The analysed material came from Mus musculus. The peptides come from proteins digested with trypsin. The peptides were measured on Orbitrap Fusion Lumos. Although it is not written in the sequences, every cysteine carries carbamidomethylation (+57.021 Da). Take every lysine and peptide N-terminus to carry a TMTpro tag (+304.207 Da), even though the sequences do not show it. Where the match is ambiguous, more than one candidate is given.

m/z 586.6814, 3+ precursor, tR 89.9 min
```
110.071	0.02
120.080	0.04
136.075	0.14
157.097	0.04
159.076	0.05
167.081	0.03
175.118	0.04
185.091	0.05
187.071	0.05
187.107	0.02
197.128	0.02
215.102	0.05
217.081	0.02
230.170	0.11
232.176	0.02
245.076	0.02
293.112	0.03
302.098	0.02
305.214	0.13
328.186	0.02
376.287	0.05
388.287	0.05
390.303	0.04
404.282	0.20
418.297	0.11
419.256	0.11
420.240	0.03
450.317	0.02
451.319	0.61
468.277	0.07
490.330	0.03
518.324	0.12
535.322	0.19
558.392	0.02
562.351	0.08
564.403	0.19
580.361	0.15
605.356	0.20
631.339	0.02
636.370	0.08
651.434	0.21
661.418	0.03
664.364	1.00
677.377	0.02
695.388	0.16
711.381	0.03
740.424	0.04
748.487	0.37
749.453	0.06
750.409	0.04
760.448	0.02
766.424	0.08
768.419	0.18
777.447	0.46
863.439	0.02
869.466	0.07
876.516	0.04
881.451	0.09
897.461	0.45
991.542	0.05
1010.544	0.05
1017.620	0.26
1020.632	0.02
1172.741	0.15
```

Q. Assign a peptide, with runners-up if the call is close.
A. NVSYEIPSLK
Probability correct: 99%
Other candidates: n/a

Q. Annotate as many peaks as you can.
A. 136.075 [immonium Y]; 305.214 [cleaved tag]; 419.256 [b1]; 451.319 [y1]; 490.330 [a2]; 518.324 [b2]; 564.403 [y2]; 605.356 [b3]; 651.434 [y3]; 740.424 [a4]; 748.487 [y4]; 750.409 [b4-H2O]; 768.419 [b4]; 869.466 [a5]; 897.461 [b5]; 1010.544 [b6]
Looks chimeric with: VMEIVDADEK/3 at m/z 586.33, with 535.322 [b2]; 580.361 [y2]; 664.364 [b3]; 695.388 [y3]; 766.424 [y4]; 777.447 [b4]; 876.516 [b5]; 881.451 [y5]; 991.542 [b6]